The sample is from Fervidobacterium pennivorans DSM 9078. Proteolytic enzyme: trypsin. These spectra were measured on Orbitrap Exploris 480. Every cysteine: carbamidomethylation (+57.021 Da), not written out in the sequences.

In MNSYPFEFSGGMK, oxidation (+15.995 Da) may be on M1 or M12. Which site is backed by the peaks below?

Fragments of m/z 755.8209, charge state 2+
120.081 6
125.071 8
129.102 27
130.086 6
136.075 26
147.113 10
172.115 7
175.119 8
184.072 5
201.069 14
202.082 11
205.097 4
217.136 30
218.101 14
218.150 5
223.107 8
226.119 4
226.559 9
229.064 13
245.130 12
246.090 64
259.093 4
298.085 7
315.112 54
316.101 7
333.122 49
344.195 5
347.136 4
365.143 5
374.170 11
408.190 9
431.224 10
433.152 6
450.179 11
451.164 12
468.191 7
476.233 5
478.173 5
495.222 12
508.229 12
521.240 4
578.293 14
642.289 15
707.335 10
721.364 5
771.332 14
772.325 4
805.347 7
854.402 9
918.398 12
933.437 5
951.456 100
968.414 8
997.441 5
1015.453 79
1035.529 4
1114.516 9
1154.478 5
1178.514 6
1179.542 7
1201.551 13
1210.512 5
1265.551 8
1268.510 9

A modification at M12 accounts for b2 at 246.090, b3 at 333.122 and y9 at 1015.453, whereas one at M1 does not. The modification is located at M12, i.e. MNSYPFEFSGGM(+15.99)K.

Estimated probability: 99%
Annotated peaks:
- y1, 147.113
- y4, 408.190
- y5, 495.222
- y6, 642.289
- y7, 771.332
- y8, 918.398
- y9, 1015.453
- y9^2+, 508.229
- y10, 1178.514
- y11, 1265.551
- b2, 246.090
- b3, 333.122
- y1-H2O, 129.102
- y1-NH3, 130.086
- y5-CH4SO, 431.224
- y6-CH4SO, 578.293
- y7-CH4SO, 707.335
- y8-CH4SO, 854.402
- y9-CH4SO, 951.456
- y9-H2O, 997.441
- y9-CH4SO^2+, 476.233
- y10-CH4SO, 1114.516
- y11-CH4SO, 1201.551
- b2-NH3, 229.064
- b3-H2O, 315.112
- b4-H2O, 478.173
- internal-NS-H2O, 184.072
- internal-NS, 202.082
- internal-PF, 245.130
- internal-NSY-H2O, 347.136
- internal-NSY, 365.143
- internal-PFE, 374.170
- internal-PFEF, 521.240
- imm(F), 120.081
- imm(Y), 136.075